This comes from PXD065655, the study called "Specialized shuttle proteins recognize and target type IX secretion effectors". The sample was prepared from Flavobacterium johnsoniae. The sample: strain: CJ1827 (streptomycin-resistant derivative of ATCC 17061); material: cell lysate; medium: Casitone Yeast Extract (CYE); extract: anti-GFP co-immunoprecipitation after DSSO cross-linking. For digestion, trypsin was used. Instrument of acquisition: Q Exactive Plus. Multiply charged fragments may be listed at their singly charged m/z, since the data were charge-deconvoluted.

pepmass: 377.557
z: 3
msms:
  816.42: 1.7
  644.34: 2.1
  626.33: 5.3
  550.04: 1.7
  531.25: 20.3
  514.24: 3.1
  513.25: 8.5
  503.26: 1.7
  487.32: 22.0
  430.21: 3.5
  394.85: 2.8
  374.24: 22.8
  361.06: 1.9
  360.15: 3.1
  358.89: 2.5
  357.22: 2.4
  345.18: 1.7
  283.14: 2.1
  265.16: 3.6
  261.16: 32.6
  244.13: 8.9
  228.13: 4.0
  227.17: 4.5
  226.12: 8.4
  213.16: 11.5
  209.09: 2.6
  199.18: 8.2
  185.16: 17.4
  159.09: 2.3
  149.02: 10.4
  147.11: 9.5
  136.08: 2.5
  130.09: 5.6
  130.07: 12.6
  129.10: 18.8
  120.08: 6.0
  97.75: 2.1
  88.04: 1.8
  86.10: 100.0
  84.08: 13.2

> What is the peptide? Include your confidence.
DKWTIIINK - 99%

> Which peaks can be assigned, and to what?
84.08 imm(K-NH3), 86.10 imm(L/I), 88.04 a(1), 129.10 y(1)-H2O, 130.09 y(1)-NH3, 147.11 y(1), 159.09 imm(W), 199.18 internal-II-CO, 226.12 b(2)-H2O, 227.17 internal-II, 228.13 internal-IN, 244.13 b(2), 261.16 y(2), 357.22 y(3)-NH3, 374.24 y(3), 430.21 b(3), 487.32 y(4), 503.26 a(4), 513.25 b(4)-H2O, 531.25 b(4), 626.33 b(5)-H2O, 644.34 b(5)